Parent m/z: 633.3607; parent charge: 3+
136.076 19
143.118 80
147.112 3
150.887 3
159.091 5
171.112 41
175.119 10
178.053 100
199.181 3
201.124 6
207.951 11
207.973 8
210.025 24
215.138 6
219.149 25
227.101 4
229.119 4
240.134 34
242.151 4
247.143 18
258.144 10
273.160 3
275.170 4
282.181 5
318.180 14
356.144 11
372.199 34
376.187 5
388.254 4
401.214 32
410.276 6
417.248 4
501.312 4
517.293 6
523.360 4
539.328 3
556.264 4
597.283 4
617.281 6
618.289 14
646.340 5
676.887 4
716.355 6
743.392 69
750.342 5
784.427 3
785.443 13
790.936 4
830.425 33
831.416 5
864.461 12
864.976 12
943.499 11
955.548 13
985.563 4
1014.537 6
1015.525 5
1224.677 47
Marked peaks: 143.118 (a2), 743.392 (y6), 1224.677 (y11), 171.112 (b2), 372.199 (y6++), 830.425 (y7), 219.149 (int VF-CO), 247.143 (int VF), 318.180 (b3), 955.548 (b9), 943.499 (y8), 356.144 (int PEE), 258.144 (y2-NH3), 1014.537 (y9), 410.276 (int KPLA), 201.124 (int LS), 517.293 (y4), 282.181 (int PLA), 376.187 (int FVE), 646.340 (y5), 417.248 (b4), 676.887 (y12++), 227.101 (int PE), 242.151 (int LQ), 229.119 (int VE), 790.936 (y14++), 275.170 (y2), 388.254 (y3), 597.283 (int PEELQ), 147.112 (y1)
Best match: AVFVEKPLALSPEELQK
Assignment confidence: 99%
Could also be: none
Chemical formula: C88H144N20O26
Theoretical neutral mass: 1897.0561 Da
Species: Amycolatopsis mediterranei
Observed mass: 1897.060 Da
Residues the ladder does not order: A1-V2, P7-L8

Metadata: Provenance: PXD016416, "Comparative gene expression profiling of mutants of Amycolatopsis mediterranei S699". Taxon: Amycolatopsis mediterranei S699. Recorded for this sample: material: cells. enzyme=trypsin. The instrument was Q Exactive.